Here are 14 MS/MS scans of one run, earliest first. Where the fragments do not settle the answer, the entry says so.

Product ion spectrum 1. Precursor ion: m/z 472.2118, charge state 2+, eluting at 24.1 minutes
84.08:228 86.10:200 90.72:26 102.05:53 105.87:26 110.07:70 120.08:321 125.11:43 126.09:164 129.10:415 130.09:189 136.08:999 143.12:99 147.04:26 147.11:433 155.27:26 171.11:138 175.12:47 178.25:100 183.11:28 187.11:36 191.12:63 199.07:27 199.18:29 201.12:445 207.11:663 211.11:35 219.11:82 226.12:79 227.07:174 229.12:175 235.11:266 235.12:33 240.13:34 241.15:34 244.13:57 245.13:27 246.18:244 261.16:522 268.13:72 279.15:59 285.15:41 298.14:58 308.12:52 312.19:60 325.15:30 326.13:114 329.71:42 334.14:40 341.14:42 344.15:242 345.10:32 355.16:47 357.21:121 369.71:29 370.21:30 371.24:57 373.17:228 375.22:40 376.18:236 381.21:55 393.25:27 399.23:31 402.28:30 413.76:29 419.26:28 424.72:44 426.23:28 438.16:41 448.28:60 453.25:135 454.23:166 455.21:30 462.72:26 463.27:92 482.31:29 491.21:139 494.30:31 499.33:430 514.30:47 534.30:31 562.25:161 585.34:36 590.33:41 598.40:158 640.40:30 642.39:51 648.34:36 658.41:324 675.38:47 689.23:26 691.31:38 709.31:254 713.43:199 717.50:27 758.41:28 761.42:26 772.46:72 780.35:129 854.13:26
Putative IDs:
- YAFADN(deam)NK | strong
Peak annotations:
84.08  imm(K-NH3)
120.08  imm(F)
129.10  y_1-H2O
130.09  y_1-NH3
136.08  imm(Y)
147.11  y_1
207.11  a_2
235.11  b_2
244.13  y_2-NH3
261.16  y_2
334.14  internal FAD
345.10  internal DN(deam)N
355.16  y_6 2+
376.18  y_3
491.21  y_4
562.25  y_5
691.31  y_6-H2O
709.31  y_6
780.35  y_7

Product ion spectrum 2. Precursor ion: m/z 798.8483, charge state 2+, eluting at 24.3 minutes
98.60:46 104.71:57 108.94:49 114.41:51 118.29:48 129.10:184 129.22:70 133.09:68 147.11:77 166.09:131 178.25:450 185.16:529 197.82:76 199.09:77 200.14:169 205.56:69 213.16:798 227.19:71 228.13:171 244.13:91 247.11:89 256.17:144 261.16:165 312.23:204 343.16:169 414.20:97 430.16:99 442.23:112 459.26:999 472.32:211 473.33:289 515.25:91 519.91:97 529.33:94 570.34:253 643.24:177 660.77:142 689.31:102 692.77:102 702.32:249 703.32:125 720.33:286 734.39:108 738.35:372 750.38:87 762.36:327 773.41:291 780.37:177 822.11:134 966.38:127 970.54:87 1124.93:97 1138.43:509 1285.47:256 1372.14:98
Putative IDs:
- VLVM(ox)GDM(diox)NDDPTNK | strong
Peak annotations:
129.10  y_1-H2O
147.11  y_1
185.16  a_2
213.16  b_2
244.13  y_2-NH3
247.11  internal VM(ox)
261.16  y_2
312.23  b_3
442.23  y_4-NH3
459.26  b_4
643.24  y_11 2+
660.77  y_12-CH4SO 2+
689.31  y_6
692.77  y_12 2+
966.38  y_8
1138.43  b_10
1285.47  y_11

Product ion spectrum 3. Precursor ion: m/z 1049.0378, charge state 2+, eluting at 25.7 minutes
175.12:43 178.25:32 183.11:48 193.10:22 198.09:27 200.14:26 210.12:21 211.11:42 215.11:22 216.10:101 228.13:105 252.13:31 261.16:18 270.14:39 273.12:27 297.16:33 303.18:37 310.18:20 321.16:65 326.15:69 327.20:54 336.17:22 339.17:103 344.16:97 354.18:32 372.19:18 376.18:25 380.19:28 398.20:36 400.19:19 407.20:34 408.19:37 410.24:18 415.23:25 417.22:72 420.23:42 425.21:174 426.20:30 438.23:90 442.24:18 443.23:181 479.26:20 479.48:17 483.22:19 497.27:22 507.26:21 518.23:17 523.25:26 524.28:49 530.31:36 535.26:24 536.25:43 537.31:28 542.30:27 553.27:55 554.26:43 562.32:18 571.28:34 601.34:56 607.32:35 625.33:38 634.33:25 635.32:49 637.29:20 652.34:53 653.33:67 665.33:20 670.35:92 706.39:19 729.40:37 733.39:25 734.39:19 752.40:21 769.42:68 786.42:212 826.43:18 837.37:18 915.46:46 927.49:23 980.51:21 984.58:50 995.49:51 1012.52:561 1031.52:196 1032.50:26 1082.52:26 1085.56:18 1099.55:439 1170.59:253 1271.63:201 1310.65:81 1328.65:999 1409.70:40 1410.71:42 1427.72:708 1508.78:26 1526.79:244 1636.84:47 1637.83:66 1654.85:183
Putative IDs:
- AGSQVQVVGTASPEGGAALNQR | moderate
Peak annotations:
175.12  y_1
198.09  b_3-H2O
200.14  internal QV-CO
216.10  b_3
228.13  internal QV
273.12  internal GSQ
303.18  y_2
326.15  b_4-H2O
327.20  internal VQV
344.16  b_4
372.19  internal GSQV
400.19  y_3-NH3
415.23  a_5
417.22  y_3
425.21  b_5-H2O
426.20  b_5-NH3
443.23  b_5
530.31  y_4
553.27  b_6-H2O
554.26  b_6-NH3
571.28  b_6
601.34  y_5
652.34  b_7-H2O
653.33  b_7-NH3
670.35  b_7
729.40  y_7
769.42  b_8
786.42  y_8
826.43  b_9
915.46  y_9
927.49  b_10
980.51  b_11-H2O
995.49  y_10-NH3
1012.52  y_10
1082.52  y_11-NH3
1085.56  b_12
1099.55  y_11
1170.59  y_12
1271.63  y_13
1310.65  y_14-H2O
1328.65  y_14
1409.70  y_15-H2O
1410.71  y_15-NH3
1427.72  y_15
1508.78  y_16-H2O
1526.79  y_16
1636.84  y_17-H2O
1637.83  y_17-NH3
1654.85  y_17

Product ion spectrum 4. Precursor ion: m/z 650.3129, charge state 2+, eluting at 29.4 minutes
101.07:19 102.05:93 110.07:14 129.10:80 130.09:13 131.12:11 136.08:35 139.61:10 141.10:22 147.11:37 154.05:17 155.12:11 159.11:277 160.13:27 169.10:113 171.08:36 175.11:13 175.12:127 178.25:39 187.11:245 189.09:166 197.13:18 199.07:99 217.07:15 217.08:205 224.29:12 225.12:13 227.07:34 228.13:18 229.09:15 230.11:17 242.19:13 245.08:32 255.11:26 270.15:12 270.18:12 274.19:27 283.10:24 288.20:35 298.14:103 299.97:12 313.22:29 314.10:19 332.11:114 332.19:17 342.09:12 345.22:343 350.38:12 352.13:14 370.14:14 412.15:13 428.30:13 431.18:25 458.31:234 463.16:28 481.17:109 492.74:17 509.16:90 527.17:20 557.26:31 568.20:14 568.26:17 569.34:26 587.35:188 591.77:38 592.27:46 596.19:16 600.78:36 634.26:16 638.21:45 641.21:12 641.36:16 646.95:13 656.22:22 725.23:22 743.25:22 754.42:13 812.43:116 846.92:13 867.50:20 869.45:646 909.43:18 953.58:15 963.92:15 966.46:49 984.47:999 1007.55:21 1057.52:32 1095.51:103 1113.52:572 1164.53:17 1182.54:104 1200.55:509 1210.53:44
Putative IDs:
- VSEDGN(-nh3)GAEIGLR | moderate
Peak annotations:
102.05  imm(E)
159.11  a_2
169.10  b_2-H2O
175.12  y_1
187.11  b_2
189.09  internal SE-CO
199.07  internal SE-H2O
217.08  internal SE
227.07  internal ED-H2O
245.08  internal ED
283.10  internal GN(-nh3)GA
288.20  y_2
298.14  b_3-H2O
314.10  internal SED-H2O
332.11  internal SED
345.22  y_3
431.18  b_4
458.31  y_4
492.74  y_10 2+
557.26  y_11 2+
569.34  y_5-H2O
587.35  y_5
591.77  y_12-H2O 2+
592.27  y_12-H2O 2+ M+1
600.78  y_12 2+
641.36  y_6-NH3
812.43  y_8
869.45  y_9
966.46  y_10-H2O
984.47  y_10
1095.51  y_11-H2O
1113.52  y_11
1182.54  y_12-H2O
1200.55  y_12

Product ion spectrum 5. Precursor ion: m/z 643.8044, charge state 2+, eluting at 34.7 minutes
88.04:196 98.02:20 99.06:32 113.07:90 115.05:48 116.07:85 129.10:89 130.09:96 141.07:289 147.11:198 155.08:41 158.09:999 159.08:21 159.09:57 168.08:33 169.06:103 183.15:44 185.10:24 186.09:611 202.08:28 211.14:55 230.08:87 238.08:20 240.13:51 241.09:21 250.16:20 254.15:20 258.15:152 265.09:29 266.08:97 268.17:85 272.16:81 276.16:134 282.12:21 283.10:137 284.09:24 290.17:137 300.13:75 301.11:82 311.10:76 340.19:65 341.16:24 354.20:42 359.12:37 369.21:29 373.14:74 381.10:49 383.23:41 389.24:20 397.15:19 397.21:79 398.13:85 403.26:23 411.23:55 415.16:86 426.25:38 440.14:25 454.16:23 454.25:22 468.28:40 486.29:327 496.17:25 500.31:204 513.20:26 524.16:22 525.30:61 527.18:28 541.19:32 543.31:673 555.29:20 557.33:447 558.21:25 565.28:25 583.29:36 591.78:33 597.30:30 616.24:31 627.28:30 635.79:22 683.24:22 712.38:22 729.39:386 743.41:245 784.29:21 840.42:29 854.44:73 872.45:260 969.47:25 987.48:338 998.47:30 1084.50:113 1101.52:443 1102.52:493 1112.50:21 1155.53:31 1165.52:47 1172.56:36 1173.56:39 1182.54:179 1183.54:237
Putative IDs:
- NANDE(me)WGPLEK | strong
Peak annotations:
88.04  imm(D)
129.10  y_1-H2O
130.09  y_1-NH3
147.11  y_1
155.08  internal GP
158.09  a_2
159.09  imm(W)
168.08  b_2-H2O
169.06  b_2-NH3
183.15  internal PL-CO
186.09  b_2
202.08  internal ND-CO
211.14  internal PL
230.08  internal ND
258.15  y_2-H2O
268.17  internal GPL
272.16  y_5 2+
276.16  y_2
282.12  b_3-H2O
283.10  b_3-NH3
300.13  b_3
301.11  internal AND
340.19  internal PLE
341.16  internal WGP
373.14  internal NDE(me)
389.24  y_3
397.15  b_4-H2O
397.21  internal GPLE
398.13  b_4-NH3
415.16  b_4
454.25  internal WGPL
468.28  y_4-H2O
486.29  y_4
525.30  y_5-H2O
541.19  b_5-NH3
543.31  y_5
558.21  b_5
729.39  y_6
784.29  b_7-NH3
854.44  y_7-H2O
872.45  y_7
969.47  y_8-H2O
987.48  y_8
1084.50  y_9-NH3
1101.52  y_9
1102.52  y_9 M+1
1155.53  y_10-NH3
1172.56  y_10
1173.56  y_10 M+1

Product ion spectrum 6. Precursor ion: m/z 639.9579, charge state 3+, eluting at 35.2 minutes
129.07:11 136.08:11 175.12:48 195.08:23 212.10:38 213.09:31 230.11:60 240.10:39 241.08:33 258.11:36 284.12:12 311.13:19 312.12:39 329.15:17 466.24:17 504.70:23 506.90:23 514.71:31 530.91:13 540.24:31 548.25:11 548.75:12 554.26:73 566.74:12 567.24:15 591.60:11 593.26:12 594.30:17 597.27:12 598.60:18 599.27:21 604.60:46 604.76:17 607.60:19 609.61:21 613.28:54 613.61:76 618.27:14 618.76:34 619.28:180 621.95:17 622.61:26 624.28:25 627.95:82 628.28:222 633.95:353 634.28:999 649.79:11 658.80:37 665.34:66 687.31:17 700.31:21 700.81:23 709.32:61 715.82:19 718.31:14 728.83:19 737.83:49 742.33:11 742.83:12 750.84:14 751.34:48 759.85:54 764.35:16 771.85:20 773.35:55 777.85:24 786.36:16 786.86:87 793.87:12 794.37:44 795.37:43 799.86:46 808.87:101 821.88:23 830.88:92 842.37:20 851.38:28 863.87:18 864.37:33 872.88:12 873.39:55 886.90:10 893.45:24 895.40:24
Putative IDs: no reliable match

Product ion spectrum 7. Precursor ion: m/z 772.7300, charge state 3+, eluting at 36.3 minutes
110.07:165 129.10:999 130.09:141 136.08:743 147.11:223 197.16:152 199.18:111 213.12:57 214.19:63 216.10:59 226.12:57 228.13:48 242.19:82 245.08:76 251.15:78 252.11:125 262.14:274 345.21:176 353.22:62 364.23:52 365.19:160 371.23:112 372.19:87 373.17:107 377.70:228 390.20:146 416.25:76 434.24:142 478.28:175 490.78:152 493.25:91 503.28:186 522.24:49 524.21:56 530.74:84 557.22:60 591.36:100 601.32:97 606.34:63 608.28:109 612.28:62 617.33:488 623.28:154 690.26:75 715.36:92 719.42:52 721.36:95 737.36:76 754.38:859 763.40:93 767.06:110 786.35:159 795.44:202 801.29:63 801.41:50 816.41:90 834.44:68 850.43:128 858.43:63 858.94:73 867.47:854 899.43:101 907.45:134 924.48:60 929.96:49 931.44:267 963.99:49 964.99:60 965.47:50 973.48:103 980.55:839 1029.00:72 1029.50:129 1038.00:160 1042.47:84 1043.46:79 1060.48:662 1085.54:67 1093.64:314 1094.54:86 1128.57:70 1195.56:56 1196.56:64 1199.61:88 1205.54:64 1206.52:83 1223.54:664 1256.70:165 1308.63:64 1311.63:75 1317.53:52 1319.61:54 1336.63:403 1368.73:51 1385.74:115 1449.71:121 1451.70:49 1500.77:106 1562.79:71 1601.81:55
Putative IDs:
- KIESE(me)NTDEYIILHNIQDK | strong
Peak annotations:
110.07  imm(H)
129.10  y_1-H2O
130.09  y_1-NH3
136.08  imm(Y)
147.11  y_1
214.19  a_2
216.10  internal NT
228.13  internal NI
242.19  b_2
245.08  internal DE
251.15  internal LH
252.11  internal HN
262.14  y_2
353.22  b_3-H2O
364.23  internal ILH
365.19  internal LHN
371.23  b_3
372.19  y_3-H2O
373.17  y_3-NH3
377.70  y_6 2+
390.20  y_3
434.24  y_7 2+
478.28  internal ILHN
490.78  y_8 2+
493.25  internal HNIQ
503.28  y_4
522.24  b_9-NH3 2+
530.74  b_9 2+
601.32  b_5
612.28  b_10 2+
617.33  y_5
715.36  b_6
737.36  y_6-NH3
754.38  y_6
767.06  p-NH3 3+
801.41  y_13 2+
816.41  b_7
850.43  b_14 2+
858.43  y_14 2+
858.94  y_14 2+ M+1
867.47  y_7
907.45  b_15 2+
929.96  y_15 2+
931.44  b_8
963.99  b_16 2+
973.48  y_16 2+
980.55  y_8
1029.00  y_17-H2O 2+
1029.50  y_17-NH3 2+
1038.00  y_17 2+
1042.47  b_9-H2O
1043.46  b_9-NH3
1060.48  b_9
1085.54  b_18 2+
1093.64  y_9
1094.54  y_18 2+
1205.54  b_10-H2O
1206.52  b_10-NH3
1223.54  b_10
1256.70  y_10
1308.63  a_11
1319.61  b_11-NH3
1336.63  b_11
1368.73  y_11-NH3
1385.74  y_11
1449.71  b_12
1500.77  y_12
1562.79  b_13
1601.81  y_13

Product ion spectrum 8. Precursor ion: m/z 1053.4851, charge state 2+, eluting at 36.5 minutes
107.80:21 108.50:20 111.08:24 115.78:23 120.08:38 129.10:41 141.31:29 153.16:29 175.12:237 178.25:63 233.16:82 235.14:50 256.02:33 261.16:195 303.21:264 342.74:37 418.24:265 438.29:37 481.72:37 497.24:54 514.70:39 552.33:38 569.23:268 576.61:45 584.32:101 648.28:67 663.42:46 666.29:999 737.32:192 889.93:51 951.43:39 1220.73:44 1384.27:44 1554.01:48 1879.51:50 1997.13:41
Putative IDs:
- LFVYSEAM(ox)NQGLAPC(triox)DKR | weak
Peak annotations:
120.08  imm(F)
175.12  y_1
233.16  a_2
261.16  b_2
303.21  y_2
418.24  y_3
569.23  y_4
648.28  y_5-H2O
666.29  y_5
737.32  y_6

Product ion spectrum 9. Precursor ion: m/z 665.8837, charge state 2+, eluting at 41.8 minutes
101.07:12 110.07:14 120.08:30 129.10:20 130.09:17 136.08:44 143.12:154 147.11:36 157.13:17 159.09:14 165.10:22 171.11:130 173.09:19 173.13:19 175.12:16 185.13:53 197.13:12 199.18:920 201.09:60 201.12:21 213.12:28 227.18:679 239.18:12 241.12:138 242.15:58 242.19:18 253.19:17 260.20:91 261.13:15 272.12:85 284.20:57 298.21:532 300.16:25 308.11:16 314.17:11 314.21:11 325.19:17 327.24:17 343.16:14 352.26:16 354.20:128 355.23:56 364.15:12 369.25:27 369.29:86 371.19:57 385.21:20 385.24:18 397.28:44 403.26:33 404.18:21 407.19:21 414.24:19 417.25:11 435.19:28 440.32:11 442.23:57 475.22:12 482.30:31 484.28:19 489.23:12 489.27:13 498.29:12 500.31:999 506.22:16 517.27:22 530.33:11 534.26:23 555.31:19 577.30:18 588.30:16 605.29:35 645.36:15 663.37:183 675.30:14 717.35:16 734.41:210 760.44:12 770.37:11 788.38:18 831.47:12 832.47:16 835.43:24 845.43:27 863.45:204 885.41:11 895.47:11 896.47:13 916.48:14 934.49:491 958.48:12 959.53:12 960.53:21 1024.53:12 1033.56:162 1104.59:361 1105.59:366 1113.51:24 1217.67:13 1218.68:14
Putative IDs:
- LIAVAEAYPE(me)LK | strong
Peak annotations:
129.10  y_1-H2O
130.09  y_1-NH3
136.08  imm(Y)
143.12  internal AV-CO
147.11  y_1
157.13  internal IA-CO
171.11  internal AV
173.09  internal AE-CO
185.13  internal IA
199.18  a_2
201.09  internal AE
213.12  internal PE(me)-CO
227.18  b_2
241.12  internal PE(me)
242.15  internal AVA
242.19  y_2-H2O
260.20  y_2
261.13  internal YP
272.12  internal AEA
284.20  internal IAV
298.21  b_3
300.16  internal VAE
354.20  internal PE(me)L
355.23  internal IAVA
364.15  internal EAY
369.29  a_4
371.19  internal AVAE
385.24  y_3-H2O
397.28  b_4
403.26  y_3
404.18  internal YPE(me)
435.19  internal AEAY
475.22  internal AYPE(me)
482.30  y_4-H2O
500.31  y_4
517.27  internal YPE(me)L
645.36  y_5-H2O
663.37  y_5
734.41  y_6
845.43  y_7-H2O
863.45  y_7
916.48  y_8-H2O
934.49  y_8
1033.56  y_9
1104.59  y_10
1105.59  y_10 M+1
1217.67  y_11
1218.68  y_11 M+1

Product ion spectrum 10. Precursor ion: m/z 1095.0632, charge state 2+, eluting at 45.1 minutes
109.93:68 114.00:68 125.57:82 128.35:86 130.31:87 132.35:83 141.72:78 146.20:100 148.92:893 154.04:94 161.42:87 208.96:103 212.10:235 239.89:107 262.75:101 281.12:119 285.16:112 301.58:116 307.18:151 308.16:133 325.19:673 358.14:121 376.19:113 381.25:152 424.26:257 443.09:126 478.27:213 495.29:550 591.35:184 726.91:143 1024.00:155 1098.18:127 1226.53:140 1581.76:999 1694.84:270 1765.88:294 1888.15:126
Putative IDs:
- NPIVALPETFSDVSDRW(ox)VK | very weak
Peak annotations:
212.10  b_2
307.18  b_3-H2O
308.16  b_3-NH3
325.19  b_3
381.25  internal PIVA
424.26  b_4
478.27  b_5-NH3
495.29  b_5
591.35  b_6-NH3
1581.76  y_13
1694.84  y_14
1765.88  y_15

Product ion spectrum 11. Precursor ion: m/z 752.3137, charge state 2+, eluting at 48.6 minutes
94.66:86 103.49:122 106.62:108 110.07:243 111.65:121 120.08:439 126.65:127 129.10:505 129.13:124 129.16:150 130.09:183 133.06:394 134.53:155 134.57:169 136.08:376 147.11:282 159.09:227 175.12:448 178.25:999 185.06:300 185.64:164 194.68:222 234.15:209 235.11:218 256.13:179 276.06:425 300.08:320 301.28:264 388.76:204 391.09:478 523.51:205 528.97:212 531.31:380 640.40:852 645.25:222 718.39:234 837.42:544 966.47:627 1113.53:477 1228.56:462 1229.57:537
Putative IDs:
- DC(cam)DFEYE(me)GWIR | strong
Peak annotations:
120.08  imm(F)
136.08  imm(Y)
159.09  imm(W)
175.12  y_1
276.06  b_2
391.09  b_3
531.31  y_4
837.42  y_6
966.47  y_7
1113.53  y_8
1228.56  y_9
1229.57  y_9 M+1

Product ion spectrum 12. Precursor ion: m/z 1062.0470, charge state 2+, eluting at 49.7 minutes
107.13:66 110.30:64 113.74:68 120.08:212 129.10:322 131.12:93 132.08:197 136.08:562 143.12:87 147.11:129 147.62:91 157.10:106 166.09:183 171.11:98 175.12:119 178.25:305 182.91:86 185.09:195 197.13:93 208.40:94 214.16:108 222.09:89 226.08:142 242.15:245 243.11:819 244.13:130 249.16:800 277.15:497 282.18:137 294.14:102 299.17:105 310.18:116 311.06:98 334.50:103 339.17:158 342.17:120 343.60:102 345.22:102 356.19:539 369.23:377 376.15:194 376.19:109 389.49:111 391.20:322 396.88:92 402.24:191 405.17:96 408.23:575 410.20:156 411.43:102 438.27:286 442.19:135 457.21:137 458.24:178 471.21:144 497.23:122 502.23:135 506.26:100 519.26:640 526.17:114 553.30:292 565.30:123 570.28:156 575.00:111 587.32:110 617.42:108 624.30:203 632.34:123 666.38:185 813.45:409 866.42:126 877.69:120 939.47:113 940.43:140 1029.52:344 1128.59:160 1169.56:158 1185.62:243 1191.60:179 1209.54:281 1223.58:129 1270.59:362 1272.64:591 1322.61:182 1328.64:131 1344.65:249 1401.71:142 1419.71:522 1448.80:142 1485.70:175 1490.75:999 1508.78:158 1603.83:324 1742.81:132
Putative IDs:
- YINQIAFSGVTDFLDKYK selected as M+1 | very strong
Peak annotations:
120.08  imm(F)
129.10  y_1-H2O
136.08  imm(Y)
147.11  y_1
157.10  internal GV
214.16  internal QI-CO
242.15  internal QI
243.11  internal NQ
244.13  internal DK
249.16  a_2
277.15  b_2
310.18  y_2
356.19  internal INQ
376.19  internal DFL
391.20  b_3
438.27  y_3
502.23  b_4-NH3
519.26  b_4
553.30  y_4
632.34  b_5
666.38  y_5
813.45  y_6
1029.52  y_8
1128.59  y_9
1185.62  y_10
1272.64  y_11
1401.71  y_12-H2O
1419.71  y_12
1490.75  y_13
1603.83  y_14

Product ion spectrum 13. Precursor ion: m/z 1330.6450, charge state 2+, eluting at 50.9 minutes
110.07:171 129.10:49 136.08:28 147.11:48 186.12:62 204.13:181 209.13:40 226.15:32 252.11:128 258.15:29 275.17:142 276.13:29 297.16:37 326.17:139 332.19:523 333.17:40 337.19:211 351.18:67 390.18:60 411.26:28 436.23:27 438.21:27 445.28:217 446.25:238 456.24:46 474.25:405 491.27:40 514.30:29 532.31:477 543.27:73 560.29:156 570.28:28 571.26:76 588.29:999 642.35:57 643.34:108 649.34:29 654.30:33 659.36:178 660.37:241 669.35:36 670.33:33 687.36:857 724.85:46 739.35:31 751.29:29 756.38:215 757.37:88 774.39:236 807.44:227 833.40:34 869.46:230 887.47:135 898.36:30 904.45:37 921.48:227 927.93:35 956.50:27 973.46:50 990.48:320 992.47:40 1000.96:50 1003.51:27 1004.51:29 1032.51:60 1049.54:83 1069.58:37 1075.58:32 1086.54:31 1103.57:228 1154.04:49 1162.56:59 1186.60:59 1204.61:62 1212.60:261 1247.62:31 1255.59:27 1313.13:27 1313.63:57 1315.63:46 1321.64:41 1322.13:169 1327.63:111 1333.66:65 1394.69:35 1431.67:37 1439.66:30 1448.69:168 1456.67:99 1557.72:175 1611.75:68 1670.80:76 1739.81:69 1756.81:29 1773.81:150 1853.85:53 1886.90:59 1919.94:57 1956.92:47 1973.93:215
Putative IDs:
- VGQHNIS(-h2o)LC(cam)ITQDYQNFQSLGGAK | moderate
- VGQHNISLC(cam)IT(-h2o)QDYQNFQSLGGAK | very weak
The doubt is over which residue is modified.
Peak annotations, taking the likeliest candidate:
110.07  imm(H)
129.10  a_2
136.08  imm(Y)
147.11  y_1
258.15  y_3-NH3
275.17  y_3
297.16  internal NIS(-h2o)
332.19  y_4
390.18  internal QNF
445.28  y_5
514.30  y_6-H2O
532.31  y_6
642.35  y_7-H2O
643.34  y_7-NH3
649.34  b_6
660.37  y_7
724.85  b_13 2+
807.44  y_8
904.45  y_9-NH3
921.48  y_9
973.46  b_9-H2O
1000.96  b_17 2+
1032.51  y_10-NH3
1049.54  y_10
1212.60  y_11
1321.64  p-H2O 2+
1322.13  p-NH3 2+
1327.63  y_12
1333.66  b_12
1431.67  b_13-NH3
1448.69  b_13
1611.75  b_14
1739.81  b_15
1853.85  b_16

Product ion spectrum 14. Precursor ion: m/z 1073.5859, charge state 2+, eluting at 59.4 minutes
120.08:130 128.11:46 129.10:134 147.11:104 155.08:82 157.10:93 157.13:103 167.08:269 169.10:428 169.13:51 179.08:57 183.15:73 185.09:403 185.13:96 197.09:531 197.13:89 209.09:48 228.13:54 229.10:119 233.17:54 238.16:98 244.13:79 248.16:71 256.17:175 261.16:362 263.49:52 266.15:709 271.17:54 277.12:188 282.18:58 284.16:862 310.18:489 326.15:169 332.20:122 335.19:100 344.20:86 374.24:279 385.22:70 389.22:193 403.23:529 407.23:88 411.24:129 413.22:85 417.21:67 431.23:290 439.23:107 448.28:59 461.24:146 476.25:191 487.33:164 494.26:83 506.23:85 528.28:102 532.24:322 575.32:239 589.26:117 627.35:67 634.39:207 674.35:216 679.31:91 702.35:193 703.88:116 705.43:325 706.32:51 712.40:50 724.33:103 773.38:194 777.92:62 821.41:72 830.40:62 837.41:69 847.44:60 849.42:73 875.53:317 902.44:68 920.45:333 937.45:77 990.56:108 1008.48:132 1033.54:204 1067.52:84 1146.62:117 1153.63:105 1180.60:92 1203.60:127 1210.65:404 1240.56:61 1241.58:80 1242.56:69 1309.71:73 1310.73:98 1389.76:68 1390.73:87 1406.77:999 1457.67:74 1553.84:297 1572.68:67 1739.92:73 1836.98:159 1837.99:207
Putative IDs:
- (ac)-GPIPSVFPVGYDGIAFIINK | moderate
Peak annotations:
120.08  imm(F)
129.10  y_1-H2O
147.11  y_1
157.10  internal VG
157.13  internal IA-CO
167.08  internal PS-H2O
169.10  a_2
169.13  internal PV-CO
179.08  b_2-H2O
185.09  internal PS
185.13  internal IA
197.09  b_2
197.13  internal PV
228.13  internal IN
244.13  y_2-NH3
261.16  y_2
266.15  internal PSV-H2O
282.18  a_3
284.16  internal PSV
310.18  b_3
332.20  internal IAF
344.20  internal VFP
374.24  y_3
389.22  b_4-H2O
407.23  b_4
417.21  internal PVGY
431.23  internal PSVF
476.25  b_5-H2O
487.33  y_4
494.26  b_5
528.28  internal PSVFP
532.24  internal PVGYD
575.32  b_6-H2O
589.26  internal PVGYDG
627.35  internal PSVFPV
634.39  y_5
703.88  y_13 2+
705.43  y_6
875.53  y_8
990.56  y_9
1153.63  y_10
1210.65  y_11
1309.71  y_12
1406.77  y_13
1553.84  y_14
1836.98  y_17
1837.99  y_17 M+1

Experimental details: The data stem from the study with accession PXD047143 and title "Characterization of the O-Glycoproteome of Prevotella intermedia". In terms of species, the sample is from Prevotella intermedia ATCC 25611 = DSM 20706. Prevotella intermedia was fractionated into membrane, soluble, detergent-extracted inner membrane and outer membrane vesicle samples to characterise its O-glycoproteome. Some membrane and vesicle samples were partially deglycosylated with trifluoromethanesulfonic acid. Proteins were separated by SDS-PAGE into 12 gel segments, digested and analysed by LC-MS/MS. For digestion, trypsin was used. Instrument | Orbitrap Fusion Lumos.